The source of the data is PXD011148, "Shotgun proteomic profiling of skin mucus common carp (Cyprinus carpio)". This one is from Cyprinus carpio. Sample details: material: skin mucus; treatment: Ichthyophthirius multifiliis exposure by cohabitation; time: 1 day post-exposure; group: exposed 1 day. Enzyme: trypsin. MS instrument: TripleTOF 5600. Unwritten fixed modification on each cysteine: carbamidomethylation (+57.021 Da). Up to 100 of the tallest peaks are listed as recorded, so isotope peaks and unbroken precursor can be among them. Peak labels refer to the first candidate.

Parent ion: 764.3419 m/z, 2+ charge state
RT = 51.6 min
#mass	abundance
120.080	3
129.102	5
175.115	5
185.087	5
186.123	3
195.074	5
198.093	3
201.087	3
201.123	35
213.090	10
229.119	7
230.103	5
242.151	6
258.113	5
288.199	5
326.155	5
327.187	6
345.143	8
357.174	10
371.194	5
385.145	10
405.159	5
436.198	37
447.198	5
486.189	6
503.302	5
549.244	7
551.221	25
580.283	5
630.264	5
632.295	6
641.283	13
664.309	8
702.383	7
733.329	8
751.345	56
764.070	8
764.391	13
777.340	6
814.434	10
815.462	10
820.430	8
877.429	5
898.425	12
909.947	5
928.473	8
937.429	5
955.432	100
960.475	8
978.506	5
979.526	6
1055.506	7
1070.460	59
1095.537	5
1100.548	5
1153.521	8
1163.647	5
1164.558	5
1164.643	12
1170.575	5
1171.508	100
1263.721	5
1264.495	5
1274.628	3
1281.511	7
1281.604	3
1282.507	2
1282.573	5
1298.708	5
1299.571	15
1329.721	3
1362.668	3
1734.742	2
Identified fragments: 120.080 (imm. F), 201.123 (a2), 229.119 (b2), 242.151 (internal IQ), 345.143 (internal QTD), 357.174 (b3), 436.198 (y3), 551.221 (y4), 630.264 (b6), 641.283 (y11-H2O++), 664.309 (y5), 733.329 (y6-H2O), 751.345 (y6), 777.340 (b7), 898.425 (y7), 937.429 (y8-H2O), 955.432 (y8), 1070.460 (y9), 1171.508 (y10), 1299.571 (y11)
Interpretation: DIQTDGFSLDTCR
How sure: 0.99
PTMs: only the fixed ones; Chemical formula: C62H98N18O25S; Theoretical neutral mass: 1526.6671 Da; Precursor mass error: +1.4 ppm; Bonds covered: 9 of 12; Precursor neutral mass: 1526.669 Da; Residues whose order the peaks leave open: D1-I2, T11-R13